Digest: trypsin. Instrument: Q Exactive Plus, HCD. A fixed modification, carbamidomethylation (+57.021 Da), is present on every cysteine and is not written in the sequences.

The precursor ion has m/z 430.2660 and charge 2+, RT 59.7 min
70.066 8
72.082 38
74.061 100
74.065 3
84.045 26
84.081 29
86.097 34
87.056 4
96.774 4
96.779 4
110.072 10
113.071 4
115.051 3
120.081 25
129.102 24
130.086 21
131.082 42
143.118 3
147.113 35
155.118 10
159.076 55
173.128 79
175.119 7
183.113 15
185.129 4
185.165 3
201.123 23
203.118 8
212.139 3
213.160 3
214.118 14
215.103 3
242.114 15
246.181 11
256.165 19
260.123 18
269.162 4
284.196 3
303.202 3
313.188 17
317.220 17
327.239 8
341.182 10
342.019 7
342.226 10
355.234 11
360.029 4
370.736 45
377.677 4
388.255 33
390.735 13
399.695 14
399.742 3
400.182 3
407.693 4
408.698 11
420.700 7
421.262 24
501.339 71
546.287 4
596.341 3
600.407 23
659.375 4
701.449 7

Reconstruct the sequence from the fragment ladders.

Neutral mass 858.517 Da (precursor m/z 430.2660, 2+).

y ions: C-terminus first, starting mass water plus a proton (19.018):
y1 147.113: +128.095 = K
y2 246.181: +99.068 = V
y3 317.220: +71.039 = A
y4 388.255: +71.035 = A
y5 501.339: +113.084 = L/I
y6 600.407: +99.068 = V
y7 701.449: +101.042 = T
Mass difference, last y ion to MH+: 158.08 = maybe A + S, or G + T; order not shown

The b-ion series, read from the N-terminus, with a start of 1.007 (one proton):
b2 159.076: +158.069 = maybe A + S, or G + T; order not shown
b3 260.123: +101.047 = T

Putting the steps together: <158.069>TVLAAVK. This is not a full sequence. L = Leu or Ile.

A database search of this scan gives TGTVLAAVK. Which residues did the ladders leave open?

158.069: TG, 158.069 by calculation
The whole peptide comes to 858.517 Da, against 858.517 measured.

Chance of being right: 99%
Marked peaks: {"immonium V": 72.08, "a(1)": 74.06, "immonium K-NH3": 84.08, "immonium L/I": 86.10, "y(1)-H2O": 129.10, "y(1)-NH3": 130.09, "a(2)": 131.08, "y(1)": 147.11, "b(2)": 159.08, "int(TV-CO)": 173.13, "int(TV-H2O)": 183.11, "int(LA)": 185.13, "int(VL-CO)": 185.17, "int(TV)": 201.12, "int(VL)": 213.16, "b(3)-H2O": 242.11, "y(2)": 246.18, "int(LAA)": 256.17, "b(3)": 260.12, "int(VLA)": 284.20, "y(3)": 317.22, "b(4)-H2O": 341.18, "y(7)-H2O(2+)": 342.23, "int(VLAA)": 355.23, "y(8)-H2O(2+)": 370.74, "y(4)": 388.26, "precursor-H2O(2+)": 421.26, "y(5)": 501.34, "b(7)-H2O": 596.34, "y(6)": 600.41, "y(7)": 701.45}